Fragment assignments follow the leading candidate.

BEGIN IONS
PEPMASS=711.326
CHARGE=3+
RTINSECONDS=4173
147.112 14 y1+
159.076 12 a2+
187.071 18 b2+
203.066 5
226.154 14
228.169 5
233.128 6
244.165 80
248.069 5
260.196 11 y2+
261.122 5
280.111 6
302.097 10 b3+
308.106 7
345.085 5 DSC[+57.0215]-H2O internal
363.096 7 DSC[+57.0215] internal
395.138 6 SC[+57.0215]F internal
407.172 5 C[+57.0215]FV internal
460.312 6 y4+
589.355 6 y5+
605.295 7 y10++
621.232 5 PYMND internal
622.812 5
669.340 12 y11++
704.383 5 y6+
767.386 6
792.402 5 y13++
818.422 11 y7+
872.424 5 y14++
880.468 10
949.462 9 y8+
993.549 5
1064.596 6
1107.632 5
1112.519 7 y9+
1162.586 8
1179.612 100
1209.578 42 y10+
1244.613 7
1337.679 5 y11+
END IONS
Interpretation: ADDSC[+57.0215]FVKPYMNDETVIK 0.99
Calculated monoisotopic mass: 2130.9602 Da
Share of listed intensity explained: 43%
Bond coverage: 14 of 17
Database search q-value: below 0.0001
Taxon: Saccharomyces cerevisiae
Precursor neutral mass: 2130.956 Da

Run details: The sample analysed here came from Saccharomyces cerevisiae. Sample conditions: strain: S288c (ATCC 204508); material: tryptic digest of whole cells with spiked-in protein digests; spike-in mixture: sample 1. The digesting enzyme was trypsin. Spectra were acquired by HCD fragmentation; the instrument was Q Exactive.